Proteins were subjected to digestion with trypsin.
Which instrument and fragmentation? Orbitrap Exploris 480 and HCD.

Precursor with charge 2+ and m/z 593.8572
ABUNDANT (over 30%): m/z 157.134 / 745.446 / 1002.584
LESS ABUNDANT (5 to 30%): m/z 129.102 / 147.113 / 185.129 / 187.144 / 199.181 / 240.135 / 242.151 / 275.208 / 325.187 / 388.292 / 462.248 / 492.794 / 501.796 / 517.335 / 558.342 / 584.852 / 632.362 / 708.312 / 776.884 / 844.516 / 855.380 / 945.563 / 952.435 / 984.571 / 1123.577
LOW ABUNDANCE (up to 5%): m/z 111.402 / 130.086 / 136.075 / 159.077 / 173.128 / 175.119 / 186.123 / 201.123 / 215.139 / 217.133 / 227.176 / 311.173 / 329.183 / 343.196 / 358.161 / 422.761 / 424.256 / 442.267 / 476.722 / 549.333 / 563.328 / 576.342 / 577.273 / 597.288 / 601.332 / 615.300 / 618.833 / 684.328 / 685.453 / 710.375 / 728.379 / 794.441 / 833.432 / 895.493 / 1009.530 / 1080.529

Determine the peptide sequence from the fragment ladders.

Neutral mass 1185.700 Da (precursor m/z 593.8572, 2+).

In the y series, reading runs from the C-terminus and begins at water plus a proton (19.018):
y1 147.113: +128.095 = K
y2 275.208: +128.095 = K
y3 388.292: +113.084 = L/I
y4 517.335: +129.043 = E
y5 632.362: +115.027 = D
y6 745.446: +113.084 = L/I
y7 844.516: +99.070 = V
y8 945.563: +101.047 = T
y9 1002.584: +57.021 = G
Remaining mass between the last y ion and MH+: 184.12 = a mass that would fit A + L/I

b series (read from the N-terminus; start 1.007, a proton):
b2 185.129: +184.122 = a mass that would fit A + L/I
b3 242.151: +57.022 = G
b4 343.196: +101.045 = T
b5 442.267: +99.071 = V

The steps fix [184.122]GTVLDELKK, where a mass stands for residues that they leave open. I and L are not distinguished.

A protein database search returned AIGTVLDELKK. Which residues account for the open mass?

AI weighs 184.121, for the gap of 184.122.
The peptide's calculated mass is 1185.697 Da.

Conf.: high, 99%
Peak annotations: 1002.584 -> y9, 157.134 -> a2, 745.446 -> y6, 129.102 -> y1-H2O, 844.516 -> y7, 185.129 -> b2, 501.796 -> y9++, 632.362 -> y5, 984.571 -> y9-H2O, 945.563 -> y8, 492.794 -> y9-H2O++, 275.208 -> y2, 147.113 -> y1, 517.335 -> y4, 584.852 -> p-H2O++, 242.151 -> b3, 558.342 -> y10++, 388.292 -> y3, 325.187 -> b4-H2O, 343.196 -> b4, 424.256 -> b5-H2O, 549.333 -> y10-H2O++, 358.161 -> int(LDE), 173.128 -> int(TV-CO), 422.761 -> y7++, 159.077 -> int(GT), 130.086 -> y1-NH3, 442.267 -> b5, 201.123 -> int(TV)